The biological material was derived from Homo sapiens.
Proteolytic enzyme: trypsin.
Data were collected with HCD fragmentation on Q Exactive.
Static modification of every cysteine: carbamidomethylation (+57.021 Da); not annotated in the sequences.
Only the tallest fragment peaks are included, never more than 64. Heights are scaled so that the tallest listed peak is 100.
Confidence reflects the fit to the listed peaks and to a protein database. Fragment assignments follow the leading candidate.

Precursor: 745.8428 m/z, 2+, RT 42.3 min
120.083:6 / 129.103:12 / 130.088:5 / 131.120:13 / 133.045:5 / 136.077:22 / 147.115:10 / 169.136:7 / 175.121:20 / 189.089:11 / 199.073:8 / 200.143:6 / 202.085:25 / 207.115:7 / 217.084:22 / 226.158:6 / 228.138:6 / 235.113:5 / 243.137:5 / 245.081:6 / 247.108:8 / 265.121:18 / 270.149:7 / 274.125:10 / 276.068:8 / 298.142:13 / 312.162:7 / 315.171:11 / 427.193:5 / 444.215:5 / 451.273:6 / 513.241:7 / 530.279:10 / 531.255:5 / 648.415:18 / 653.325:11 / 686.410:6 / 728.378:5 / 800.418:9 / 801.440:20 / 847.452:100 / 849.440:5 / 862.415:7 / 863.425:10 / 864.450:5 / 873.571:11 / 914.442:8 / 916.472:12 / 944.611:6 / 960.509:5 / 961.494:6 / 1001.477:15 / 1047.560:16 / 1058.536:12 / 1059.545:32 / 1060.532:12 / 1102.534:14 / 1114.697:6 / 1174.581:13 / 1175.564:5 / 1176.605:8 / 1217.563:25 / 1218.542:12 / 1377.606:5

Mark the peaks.
175.121 (y1), 451.273 (y3), 653.325 (y5), 800.418 (y6), 914.442 (y7), 1001.477 (y8), 1102.534 (y9), 1217.563 (y10), 1377.606 (y11), 274.125 (b2), 120.083 (imm(F)), 133.045 (imm(C(cam))), 136.077 (imm(Y))

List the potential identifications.
ICDTSNFSDYIR
Probability: 0.99

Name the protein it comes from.
Ubiquitin-like modifier-activating enzyme 1 (UBA1, P22314), residues 277 to 288.

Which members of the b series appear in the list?
b2.

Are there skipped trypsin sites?
Count: 0.

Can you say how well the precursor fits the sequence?
Calculation gives m/z 745.8326, hence an error of +13.6 ppm.